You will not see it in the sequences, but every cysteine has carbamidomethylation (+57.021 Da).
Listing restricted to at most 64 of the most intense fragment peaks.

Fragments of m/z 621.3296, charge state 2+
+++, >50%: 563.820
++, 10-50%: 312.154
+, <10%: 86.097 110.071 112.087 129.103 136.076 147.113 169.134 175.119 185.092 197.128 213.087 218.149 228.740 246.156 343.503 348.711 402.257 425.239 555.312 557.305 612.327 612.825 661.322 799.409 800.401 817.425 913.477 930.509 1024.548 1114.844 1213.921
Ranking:
* DPVITQADRAR - very likely
Error: -6.2 ppm | Matched intensity: 82% | Taxon: Caulobacter vibrioides
Interpreted peaks: 563.820 y10++, 312.154 b3, 612.825 p-NH3++, 175.119 y1, 402.257 y3, 213.087 b2, 197.128 internal PV, 612.327 p-H2O++, 800.401 y7-NH3, 169.134 internal PV-CO, 913.477 y8-NH3, 185.092 a2, 799.409 y7-H2O, 817.425 y7, 112.087 Imm-R-NH3, 930.509 y8, 246.156 y2, 425.239 b4, 86.097 Imm-L/I

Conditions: Sample: Caulobacter vibrioides. Experimental condition: strain: NA1000 derivative; material: cells; extract: anti-FLAG co-immunoprecipitation after formaldehyde crosslinking. Proteolysis was carried out with trypsin. Setup: Q Exactive Plus, HCD.